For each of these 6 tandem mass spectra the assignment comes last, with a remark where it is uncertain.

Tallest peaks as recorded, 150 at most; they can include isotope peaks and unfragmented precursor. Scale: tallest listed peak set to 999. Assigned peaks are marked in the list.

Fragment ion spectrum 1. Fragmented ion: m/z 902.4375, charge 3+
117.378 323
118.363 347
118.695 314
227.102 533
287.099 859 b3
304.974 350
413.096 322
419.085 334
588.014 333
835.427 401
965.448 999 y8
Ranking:
1. DGNIVQIGTPEEILM(ox)NPSNEYVEK (uncertain, 60%)

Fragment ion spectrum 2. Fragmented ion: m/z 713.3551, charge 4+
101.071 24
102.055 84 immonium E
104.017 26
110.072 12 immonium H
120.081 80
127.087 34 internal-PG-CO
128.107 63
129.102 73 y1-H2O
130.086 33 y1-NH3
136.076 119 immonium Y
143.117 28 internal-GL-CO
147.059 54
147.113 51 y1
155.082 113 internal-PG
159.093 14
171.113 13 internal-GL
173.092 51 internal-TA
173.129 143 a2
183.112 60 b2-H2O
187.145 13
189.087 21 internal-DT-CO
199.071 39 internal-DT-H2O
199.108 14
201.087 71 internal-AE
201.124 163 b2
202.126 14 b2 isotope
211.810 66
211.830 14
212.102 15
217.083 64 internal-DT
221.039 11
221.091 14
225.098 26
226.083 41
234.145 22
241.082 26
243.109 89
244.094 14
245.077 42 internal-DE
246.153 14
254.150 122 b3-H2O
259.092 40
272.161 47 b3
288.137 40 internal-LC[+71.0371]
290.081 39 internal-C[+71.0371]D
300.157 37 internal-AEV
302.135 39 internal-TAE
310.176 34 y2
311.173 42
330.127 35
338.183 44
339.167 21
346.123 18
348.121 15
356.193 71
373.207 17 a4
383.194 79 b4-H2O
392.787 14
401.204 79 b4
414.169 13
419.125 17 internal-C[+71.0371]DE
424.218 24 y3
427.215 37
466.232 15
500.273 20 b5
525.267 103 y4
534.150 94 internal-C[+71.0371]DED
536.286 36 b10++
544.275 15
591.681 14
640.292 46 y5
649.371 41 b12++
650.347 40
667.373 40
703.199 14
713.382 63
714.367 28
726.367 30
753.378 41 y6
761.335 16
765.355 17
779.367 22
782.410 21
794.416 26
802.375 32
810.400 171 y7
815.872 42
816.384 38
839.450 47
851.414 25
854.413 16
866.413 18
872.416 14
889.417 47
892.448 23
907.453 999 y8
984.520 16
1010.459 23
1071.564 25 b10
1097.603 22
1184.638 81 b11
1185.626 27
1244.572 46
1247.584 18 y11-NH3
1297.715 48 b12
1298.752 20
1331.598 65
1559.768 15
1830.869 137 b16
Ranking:
1. VTAEVSPHHLLLC[+71.0371]DEDIPGLDTNYK (probable, 90%)
Protein's organism: Bacillus subtilis

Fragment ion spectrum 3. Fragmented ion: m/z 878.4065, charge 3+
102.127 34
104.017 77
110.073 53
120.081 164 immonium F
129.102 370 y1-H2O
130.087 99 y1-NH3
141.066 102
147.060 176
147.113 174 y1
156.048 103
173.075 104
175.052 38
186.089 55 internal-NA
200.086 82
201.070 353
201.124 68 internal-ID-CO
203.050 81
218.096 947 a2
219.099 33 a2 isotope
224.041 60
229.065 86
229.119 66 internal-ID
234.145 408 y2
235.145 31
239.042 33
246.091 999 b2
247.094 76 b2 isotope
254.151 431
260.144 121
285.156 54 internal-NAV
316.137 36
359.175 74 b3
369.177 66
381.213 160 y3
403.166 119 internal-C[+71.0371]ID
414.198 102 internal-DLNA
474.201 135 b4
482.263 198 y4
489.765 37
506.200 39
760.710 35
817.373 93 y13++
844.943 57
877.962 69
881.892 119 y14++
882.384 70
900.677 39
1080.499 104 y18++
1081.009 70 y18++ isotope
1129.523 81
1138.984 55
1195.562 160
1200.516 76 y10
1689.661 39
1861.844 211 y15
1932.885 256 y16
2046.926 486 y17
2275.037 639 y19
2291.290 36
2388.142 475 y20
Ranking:
1. AC[+71.0371]IDLNAVEYNRPMEETMTFSK (probable, 90%)
Protein's organism: Bacillus subtilis

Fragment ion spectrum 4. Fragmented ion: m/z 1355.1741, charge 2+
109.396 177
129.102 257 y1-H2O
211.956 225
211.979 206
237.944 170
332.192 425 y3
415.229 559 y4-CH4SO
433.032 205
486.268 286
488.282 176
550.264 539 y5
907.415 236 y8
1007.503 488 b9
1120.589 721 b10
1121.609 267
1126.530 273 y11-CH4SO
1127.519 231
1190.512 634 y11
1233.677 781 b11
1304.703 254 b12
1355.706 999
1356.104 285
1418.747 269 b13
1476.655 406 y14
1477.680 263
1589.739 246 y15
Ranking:
1. ELLNTLADHLLANTPADVEEAM(ox)GQK (probable, 90%)
Modified residues: oxidation on M22
Formula: C115H189N31O42S
Protein's organism: Bacillus subtilis
Order not fixed by the main ion series: E1-H9, P15-D17, V18-E20, A21-M22, G23-K25

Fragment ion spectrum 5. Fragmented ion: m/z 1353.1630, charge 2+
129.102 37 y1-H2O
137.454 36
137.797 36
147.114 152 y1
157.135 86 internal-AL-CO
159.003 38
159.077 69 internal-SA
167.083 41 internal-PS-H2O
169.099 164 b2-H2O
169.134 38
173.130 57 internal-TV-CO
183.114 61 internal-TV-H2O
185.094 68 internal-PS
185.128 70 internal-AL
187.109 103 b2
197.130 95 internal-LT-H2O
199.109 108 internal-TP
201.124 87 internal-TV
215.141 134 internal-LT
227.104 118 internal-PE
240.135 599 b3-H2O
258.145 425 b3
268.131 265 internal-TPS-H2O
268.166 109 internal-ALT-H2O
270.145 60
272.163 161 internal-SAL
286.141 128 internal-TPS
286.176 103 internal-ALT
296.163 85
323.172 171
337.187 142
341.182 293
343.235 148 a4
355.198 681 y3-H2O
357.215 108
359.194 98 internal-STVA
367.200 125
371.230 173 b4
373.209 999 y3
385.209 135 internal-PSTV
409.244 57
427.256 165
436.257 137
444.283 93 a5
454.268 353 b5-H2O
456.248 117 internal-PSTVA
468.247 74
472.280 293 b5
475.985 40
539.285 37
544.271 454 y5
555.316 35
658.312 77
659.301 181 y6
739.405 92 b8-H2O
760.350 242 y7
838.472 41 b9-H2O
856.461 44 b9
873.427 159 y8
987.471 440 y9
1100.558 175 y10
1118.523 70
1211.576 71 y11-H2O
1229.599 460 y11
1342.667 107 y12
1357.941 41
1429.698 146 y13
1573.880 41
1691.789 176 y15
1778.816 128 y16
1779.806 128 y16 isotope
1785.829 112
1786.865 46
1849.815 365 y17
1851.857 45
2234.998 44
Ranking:
1. VSALTPSTVASDM(ox)SIELNLTDGNPEK (secure, 99%)
Modified residues: oxidation on M13
Formula: C113H189N29O45S
Protein's organism: Bacillus subtilis
Order not fixed by the main ion series: V1-S2, P6-V9, D12-M13, G22-N23, P24-E25

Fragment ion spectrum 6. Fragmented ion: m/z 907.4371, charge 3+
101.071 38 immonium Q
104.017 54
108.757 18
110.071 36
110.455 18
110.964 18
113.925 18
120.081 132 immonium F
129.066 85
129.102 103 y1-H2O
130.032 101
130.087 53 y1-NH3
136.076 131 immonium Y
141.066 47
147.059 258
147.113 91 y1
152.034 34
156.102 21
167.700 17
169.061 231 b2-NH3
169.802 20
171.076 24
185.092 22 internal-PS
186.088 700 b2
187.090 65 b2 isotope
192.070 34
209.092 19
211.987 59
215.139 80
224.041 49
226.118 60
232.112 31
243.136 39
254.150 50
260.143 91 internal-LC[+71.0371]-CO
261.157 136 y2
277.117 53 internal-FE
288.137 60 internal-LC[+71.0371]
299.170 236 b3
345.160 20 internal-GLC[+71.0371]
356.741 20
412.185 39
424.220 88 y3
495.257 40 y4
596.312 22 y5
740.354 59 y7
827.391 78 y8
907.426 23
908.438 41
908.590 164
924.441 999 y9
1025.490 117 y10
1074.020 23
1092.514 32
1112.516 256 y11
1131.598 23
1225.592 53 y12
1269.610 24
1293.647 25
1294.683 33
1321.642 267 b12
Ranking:
1. GQLFETFRGDGLC[+71.0371]LSTPSGSTAYNK (probable, 90%)
Protein's organism: Bacillus subtilis

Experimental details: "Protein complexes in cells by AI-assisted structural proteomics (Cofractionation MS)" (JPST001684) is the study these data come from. This sample is of Bacillus subtilis subsp. subtilis str. 168 origin. B. subtilis 168 cells crosslinked in cell with DSSO or untreated, lysed, native size-exclusion co-fractionation, trypsin digestion, C18 cleanup; label-free LC-MS/MS on Q Exactive HF with Ultimate 3000, 90 min gradient; MaxQuant peak lists. enzyme=trypsin.